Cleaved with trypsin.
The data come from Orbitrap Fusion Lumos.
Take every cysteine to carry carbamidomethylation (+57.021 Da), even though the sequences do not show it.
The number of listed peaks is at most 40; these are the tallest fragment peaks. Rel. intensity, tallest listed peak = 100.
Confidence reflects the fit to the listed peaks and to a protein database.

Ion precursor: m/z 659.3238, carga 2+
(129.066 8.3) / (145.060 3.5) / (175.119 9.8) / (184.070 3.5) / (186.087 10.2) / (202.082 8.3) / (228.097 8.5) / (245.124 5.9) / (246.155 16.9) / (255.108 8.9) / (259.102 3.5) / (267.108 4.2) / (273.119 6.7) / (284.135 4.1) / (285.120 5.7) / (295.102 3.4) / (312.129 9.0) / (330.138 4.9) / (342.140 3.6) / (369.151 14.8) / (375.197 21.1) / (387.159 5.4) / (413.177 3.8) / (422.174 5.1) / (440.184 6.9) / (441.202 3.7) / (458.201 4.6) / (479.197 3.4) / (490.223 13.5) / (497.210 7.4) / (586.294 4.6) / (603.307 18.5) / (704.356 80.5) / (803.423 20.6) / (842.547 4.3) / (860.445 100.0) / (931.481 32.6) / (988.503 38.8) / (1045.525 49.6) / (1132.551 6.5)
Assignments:
175.119: y1
246.155: y2
375.197: y3
490.223: y4
603.307: y5
704.356: y6
803.423: y7
860.445: y8
931.481: y9
988.503: y10
1045.525: y11
1132.551: y12
129.066: b2
186.087: b3
273.119: b4
330.138: b5
387.159: b6
458.201: b7
255.108: b4-H2O
312.129: b5-H2O
369.151: b6-H2O
440.184: b7-H2O
497.210: b8-H2O
245.124: a4
145.060: GS internal
184.070: GGS-H2O internal
202.082: GGS internal
259.102: GGSG internal
Best candidate: AGGSGGAGVTLDEAR 0.99
Precursor error: +0.8 ppm
Explained intensity: 91%
Bond coverage: 13 of 14
Observed mass: 1316.633 Da